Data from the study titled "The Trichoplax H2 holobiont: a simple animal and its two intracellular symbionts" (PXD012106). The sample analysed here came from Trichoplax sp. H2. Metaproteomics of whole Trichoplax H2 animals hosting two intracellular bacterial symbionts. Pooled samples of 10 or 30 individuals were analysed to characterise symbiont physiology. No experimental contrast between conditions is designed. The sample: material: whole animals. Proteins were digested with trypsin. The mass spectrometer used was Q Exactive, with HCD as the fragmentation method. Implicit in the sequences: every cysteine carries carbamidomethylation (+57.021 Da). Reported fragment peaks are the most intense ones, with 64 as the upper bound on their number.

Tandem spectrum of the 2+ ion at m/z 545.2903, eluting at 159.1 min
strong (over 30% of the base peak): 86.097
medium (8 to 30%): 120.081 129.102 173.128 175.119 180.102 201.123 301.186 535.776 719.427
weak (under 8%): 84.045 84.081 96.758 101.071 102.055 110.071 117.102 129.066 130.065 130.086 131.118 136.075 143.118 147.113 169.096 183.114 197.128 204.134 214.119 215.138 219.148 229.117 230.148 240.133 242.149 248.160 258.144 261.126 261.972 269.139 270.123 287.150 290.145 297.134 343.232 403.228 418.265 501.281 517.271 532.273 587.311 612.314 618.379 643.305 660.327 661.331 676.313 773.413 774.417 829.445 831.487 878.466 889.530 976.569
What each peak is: y1+ +K 147.113; y2+ +G 204.134; y3+ +P 301.186; b2+ +IM[Oxidation] 261.126; b6+ 676.313; y1-H2O+ 129.102; y1-NH3+ 130.086; b2-CH4SO+ 197.128; b6-CH4SO+ 612.314; Imm-K-NH3 84.081; Imm-L/I 86.097; Imm-F 120.081
Top hit: IM[Oxidation]GPNFIPGK (strong)
PTMs: oxidation on M2
Error: -2.6 ppm
Share of listed intensity explained: 45%
Bonds covered: 5 of 9
From protein: Tr-type G domain-containing protein (TRIADDRAFT_37398, B3RSP1)
Protein positions: 399-408
Neutral mass: 1088.566 Da
Residues whose order the peaks leave open: I1-M2, G3-F6
Likely interfering peptide: ISGLTSIAVTK/2 at m/z 545.33, with b2+ 201.123; y2+ 248.160; b3+ 258.144; y4+ 418.265; y6+ 618.379; y7+ 719.427; y9+ 889.530; y10+ 976.569